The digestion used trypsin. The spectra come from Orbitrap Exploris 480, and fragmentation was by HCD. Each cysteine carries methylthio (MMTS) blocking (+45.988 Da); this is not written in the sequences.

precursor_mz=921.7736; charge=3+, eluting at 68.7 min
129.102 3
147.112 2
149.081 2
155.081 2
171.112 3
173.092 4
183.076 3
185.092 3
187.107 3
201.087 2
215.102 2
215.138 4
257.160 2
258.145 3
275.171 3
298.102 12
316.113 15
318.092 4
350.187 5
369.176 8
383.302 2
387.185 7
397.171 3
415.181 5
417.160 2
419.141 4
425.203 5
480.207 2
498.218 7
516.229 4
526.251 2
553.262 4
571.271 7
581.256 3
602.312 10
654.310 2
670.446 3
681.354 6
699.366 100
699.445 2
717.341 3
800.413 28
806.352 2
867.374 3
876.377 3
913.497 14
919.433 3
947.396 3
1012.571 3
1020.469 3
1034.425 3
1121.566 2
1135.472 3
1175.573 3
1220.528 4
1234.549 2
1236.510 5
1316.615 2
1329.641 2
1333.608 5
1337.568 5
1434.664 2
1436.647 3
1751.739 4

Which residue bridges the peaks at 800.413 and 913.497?
The match is leucine or isoleucine (L/I): gap 113.084, residue mass 113.084.

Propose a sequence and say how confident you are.
EADVTTTSGDKDLTSDDVLTPPTEQK
How sure: high, 99%

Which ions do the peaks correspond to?
y6 699.366
y7 800.413
b3 316.113
y8 913.497
b3-H2O 298.102
y5 602.312
b5-H2O 498.218
y3-NH3 387.185
y6-H2O 681.354
y6(2+) 350.187
b4 415.181
b13 1333.608
internal-PPTE 425.203
internal-PPTEQ 553.262
internal-LT 215.138
b17 1751.739
internal-SDD 318.092
a2 173.092
internal-TSDD 419.141
b5 516.229
b12 1220.528
internal-DV-CO 187.107
y2 275.171
b2-H2O 183.076
y1-H2O 129.102
b17-H2O(2+) 867.374
b17(2+) 876.377
y2-NH3 258.145
y9 1012.571
b4-H2O 397.171
b14 1434.664
y2-H2O 257.160
y12 1329.641
b2 201.087
internal-SDDV 417.160
y1 147.112
internal-DV 215.102

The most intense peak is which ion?
m/z 699.366 represents y6, namely the last 6 residues (PPTEQK), charge 1+.

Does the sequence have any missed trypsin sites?
1, namely after K11.

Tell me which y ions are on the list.
y1, y2, y5, y6, y7, y8, y9 and y12.

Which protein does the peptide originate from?
Uncharacterized protein (AXG93_2381s1380, A0A176VQ56), residues 2481 to 2506.